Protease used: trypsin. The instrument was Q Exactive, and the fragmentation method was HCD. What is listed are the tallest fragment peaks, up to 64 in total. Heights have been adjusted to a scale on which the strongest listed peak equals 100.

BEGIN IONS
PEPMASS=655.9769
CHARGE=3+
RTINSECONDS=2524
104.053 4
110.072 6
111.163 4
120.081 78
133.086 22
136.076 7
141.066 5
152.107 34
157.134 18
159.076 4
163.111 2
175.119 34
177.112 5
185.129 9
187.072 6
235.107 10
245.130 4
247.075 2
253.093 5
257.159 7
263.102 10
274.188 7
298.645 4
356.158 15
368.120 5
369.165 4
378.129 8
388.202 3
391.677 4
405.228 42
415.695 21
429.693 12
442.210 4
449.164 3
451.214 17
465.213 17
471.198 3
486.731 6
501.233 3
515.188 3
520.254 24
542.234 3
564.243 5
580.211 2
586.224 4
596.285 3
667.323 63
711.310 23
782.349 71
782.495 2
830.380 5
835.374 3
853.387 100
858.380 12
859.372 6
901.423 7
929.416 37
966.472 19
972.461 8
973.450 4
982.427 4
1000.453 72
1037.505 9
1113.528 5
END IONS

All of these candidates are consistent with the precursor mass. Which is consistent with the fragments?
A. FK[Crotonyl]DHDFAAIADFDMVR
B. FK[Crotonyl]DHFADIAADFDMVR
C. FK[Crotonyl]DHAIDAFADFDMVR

Answer: A, FK[Crotonyl]DHDFAAIADFDMVR.

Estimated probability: 0.99
Fragment annotation: y1+ at 175.119 | y2+ at 274.188 | y3+ at 405.228 | y4+ at 520.254 | y5+ at 667.323 | y6+ at 782.349 | y6++ at 391.677 | y7+ at 853.387 | y8+ at 966.472 | y9+ at 1037.505 | b4+ at 596.285 | b4++ at 298.645 | b5+ at 711.310 | b5++ at 356.158 | b6+ at 858.380 | b6++ at 429.693 | b7+ at 929.416 | b7++ at 465.213 | b8+ at 1000.453 | b9+ at 1113.528 | y2-NH3+ at 257.159 | y3-NH3+ at 388.202 | y7-H2O+ at 835.374 | a6+ at 830.380 | a7+ at 901.423 | a8+ at 972.461 | int AI-CO at 157.134 | int AD-CO at 159.076 | int AI at 185.129 | int AD at 187.072 | int DF-CO at 235.107 | int DM at 247.075 | int DH at 253.093 | int DF at 263.102 | int DHD at 368.120 | int DFD at 378.129 | int ADFD at 449.164 | int HDFA at 471.198 | int DHDF at 515.188 | int K[Crotonyl]DHD at 564.243 | Imm-M at 104.053 | Imm-H at 110.072 | Imm-F at 120.081